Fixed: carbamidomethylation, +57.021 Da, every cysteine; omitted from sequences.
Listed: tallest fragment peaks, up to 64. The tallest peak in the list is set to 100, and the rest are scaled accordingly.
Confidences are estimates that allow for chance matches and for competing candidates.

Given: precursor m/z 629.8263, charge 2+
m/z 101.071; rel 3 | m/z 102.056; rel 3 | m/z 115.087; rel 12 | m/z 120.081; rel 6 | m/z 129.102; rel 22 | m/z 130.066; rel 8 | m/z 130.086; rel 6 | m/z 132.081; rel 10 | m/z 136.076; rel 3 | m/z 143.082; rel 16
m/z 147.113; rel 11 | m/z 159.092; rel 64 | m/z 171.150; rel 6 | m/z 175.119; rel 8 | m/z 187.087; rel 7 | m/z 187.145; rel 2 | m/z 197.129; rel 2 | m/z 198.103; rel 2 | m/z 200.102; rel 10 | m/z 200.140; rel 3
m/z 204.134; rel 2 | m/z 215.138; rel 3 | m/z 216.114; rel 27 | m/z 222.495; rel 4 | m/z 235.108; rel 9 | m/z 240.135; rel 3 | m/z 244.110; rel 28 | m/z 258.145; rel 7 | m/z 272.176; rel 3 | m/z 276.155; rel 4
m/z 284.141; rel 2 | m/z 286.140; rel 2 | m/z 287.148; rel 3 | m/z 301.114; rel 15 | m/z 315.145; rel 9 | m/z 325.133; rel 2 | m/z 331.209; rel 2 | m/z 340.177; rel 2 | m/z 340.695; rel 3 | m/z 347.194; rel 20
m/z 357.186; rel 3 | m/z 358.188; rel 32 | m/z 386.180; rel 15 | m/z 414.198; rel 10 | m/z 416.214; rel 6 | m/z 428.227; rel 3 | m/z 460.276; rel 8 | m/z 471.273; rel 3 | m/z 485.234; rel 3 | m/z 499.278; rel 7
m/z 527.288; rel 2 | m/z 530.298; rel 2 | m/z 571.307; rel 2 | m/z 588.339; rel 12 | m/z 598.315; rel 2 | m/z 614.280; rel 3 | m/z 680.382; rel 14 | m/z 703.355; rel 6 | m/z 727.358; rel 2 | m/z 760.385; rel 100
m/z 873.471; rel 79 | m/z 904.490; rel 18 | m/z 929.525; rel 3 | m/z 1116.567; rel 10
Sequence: AAGWLGDQIAEK
Probability correct: 99%
Other contenders: none
Elemental formula: C56H87N15O18
Calculated mass: 1257.6354 Da
Error: +2.1 ppm
Backbone bonds with an ion: 10 of 11
Source protein: Rhodanese domain-containing protein (BJF96_g10477, A0A2J8EM72)
Residues: 103-114
Neutral mass: 1257.638 Da
Stretches of unproven order: none
Fragment ions: immonium Q at 101.071 | immonium E at 102.056 | a2 at 115.087 | y1-H2O at 129.102 | y1-NH3 at 130.086 | b2 at 143.082 | y1 at 147.113 | immonium W at 159.092 | b3 at 200.102 | int GW-CO at 216.114 | int GW at 244.110 | y2-H2O at 258.145 | y2 at 276.155 | int LGD at 286.140 | int GDQ at 301.114 | int AGW at 315.145 | y3 at 347.194 | a4 at 358.188 | b4 at 386.180 | int LGDQ at 414.198 | y8-H2O^2 at 428.227 | y4 at 460.276 | y5-NH3 at 571.307 | y5 at 588.339 | y6 at 703.355 | y7 at 760.385 | y8 at 873.471 | y10 at 1116.567

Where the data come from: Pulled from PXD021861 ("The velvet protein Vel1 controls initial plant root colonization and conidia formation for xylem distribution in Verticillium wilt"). The specimen is from Verticillium dahliae JR2. Recorded for this sample: strain: JR2; material: mycelium; medium: potato dextrose medium; time: 72 h growth; extract: GFP-Trap affinity pull-down. Proteolytic enzyme: trypsin. The instrument in this experiment was Q Exactive HF. Where isotope peaks gave a fragment's charge, it was converted to its singly charged m/z.